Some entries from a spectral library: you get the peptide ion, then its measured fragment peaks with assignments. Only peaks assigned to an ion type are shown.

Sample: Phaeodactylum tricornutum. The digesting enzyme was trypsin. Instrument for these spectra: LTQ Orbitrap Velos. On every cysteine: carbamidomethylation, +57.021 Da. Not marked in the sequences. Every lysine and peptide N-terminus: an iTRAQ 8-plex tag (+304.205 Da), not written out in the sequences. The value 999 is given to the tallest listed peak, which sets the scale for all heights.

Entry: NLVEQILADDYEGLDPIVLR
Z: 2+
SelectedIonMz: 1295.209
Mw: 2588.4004
Mz: [112.087,136.075,158.092,175.119,183.149,185.164,211.144,212.150,213.160,271.176,288.203,310.212,326.170,370.246,387.269,391.256,419.252,423.297,504.341,532.336,580.383,597.408,603.414,631.404,760.447,860.506,882.537,888.506,1001.590,1174.649,1289.670,1404.718,1475.741,1588.835,1701.924]
i: [14,14,17,123,53,14,82,14,13,38,13,71,16,25,18,28,365,15,115,196,51,999,42,92,105,24,44,109,39,62,43,18,30,23,15]
annotation: ["imm R-NH3","imm Y","y1-NH3","y1","int PI-CO","int LV-CO","int PI","int PI isotope","int LV","y2-NH3","y2","int PIV","int LDP","y3-NH3","y3","a1","b1","int PIVL","a2","b2","y5-NH3","y5","a3","b3","b4","a5","y8","b5","b6","y10","y11","y12","y13","y14","y15"]
Posterior probability: 0.99

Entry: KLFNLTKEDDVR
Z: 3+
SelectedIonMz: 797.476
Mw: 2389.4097
Mz: [175.119,274.187,369.257,389.214,425.798,499.332,504.243,556.356,612.896,737.504,791.471,827.456,944.099,1001.611,1059.117,1065.582,1108.658,1166.641,1393.770]
i: [175,999,89,131,58,33,39,72,53,75,125,40,29,98,593,29,29,39,32]
annotation: ["y1","y2","b1^2+","y3","b2^2+","b3^2+","y4","b4^2+","b5^2+","b1","parent-H2O^3+","y11^2+","b8^2+","b9^2+","b10^2+","y6","b11^2+","y7","y9"]
Posterior probability: 0.99

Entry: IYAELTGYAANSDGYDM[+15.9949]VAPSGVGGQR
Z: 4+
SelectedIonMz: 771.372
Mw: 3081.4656
Mz: [136.076,175.119,263.071,305.210,379.201,414.720,417.220,418.293,573.310,581.360,652.394,660.344,757.395,781.436,828.431,894.524,927.498,995.571,1034.586,1052.589,1074.543,1189.562,1215.648,1286.694,1357.735]
i: [381,35,28,26,187,45,78,118,63,52,70,76,999,274,280,145,61,62,38,260,27,29,66,82,46]
annotation: ["imm Y","y1","int DM[+15.9949]","whole tag","y8^2+","y9^2+","y4","b1","y6","b2","b3","y7","y8","b4","y9","b5","y10","b6","b7-H2O","b7","y11","y12","b8","b9","b10"]
Posterior probability: 0.99

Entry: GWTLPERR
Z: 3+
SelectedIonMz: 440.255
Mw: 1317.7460
Mz: [112.087,159.092,166.114,175.119,270.649,279.161,331.220,335.703,362.231,383.203,386.229,434.253,479.269,540.289,548.310,557.316,631.348,649.359,653.372,670.398,754.416,762.442,771.448,988.529]
i: [153,304,748,831,195,553,137,106,481,113,80,139,78,840,569,999,443,609,136,149,100,132,85,91]
annotation: ["imm R-NH3","imm W","y2^2+","y1","y4-NH3^2+","y4^2+","y2","y5^2+","b1","int PER","y6^2+","parent-H2O^3+","y7^2+","y4-NH3","b2","y4","b3-H2O","b3","y5-NH3","y5","y6-NH3","b4","y6","b6"]
Posterior probability: 0.99